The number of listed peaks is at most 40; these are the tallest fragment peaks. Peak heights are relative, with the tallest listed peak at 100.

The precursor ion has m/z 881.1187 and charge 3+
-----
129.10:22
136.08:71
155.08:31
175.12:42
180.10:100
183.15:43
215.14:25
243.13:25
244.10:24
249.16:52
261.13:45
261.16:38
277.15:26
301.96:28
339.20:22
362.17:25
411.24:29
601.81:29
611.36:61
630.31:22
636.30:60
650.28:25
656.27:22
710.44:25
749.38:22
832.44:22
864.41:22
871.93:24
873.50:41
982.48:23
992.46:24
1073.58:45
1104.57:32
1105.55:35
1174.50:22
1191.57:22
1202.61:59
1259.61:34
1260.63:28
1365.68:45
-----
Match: no confident match
Precursor neutral mass: 2640.334 Da

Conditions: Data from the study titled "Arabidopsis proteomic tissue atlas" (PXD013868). Sample: Arabidopsis thaliana. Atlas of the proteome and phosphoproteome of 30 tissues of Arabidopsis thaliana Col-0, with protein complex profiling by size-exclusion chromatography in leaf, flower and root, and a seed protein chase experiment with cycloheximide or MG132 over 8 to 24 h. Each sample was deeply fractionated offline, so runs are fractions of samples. Recorded for this sample: strain: Columbia-0; genotype: wild type. Protease: trypsin. Fragmentation was carried out by HCD, with Q Exactive HF as the instrument.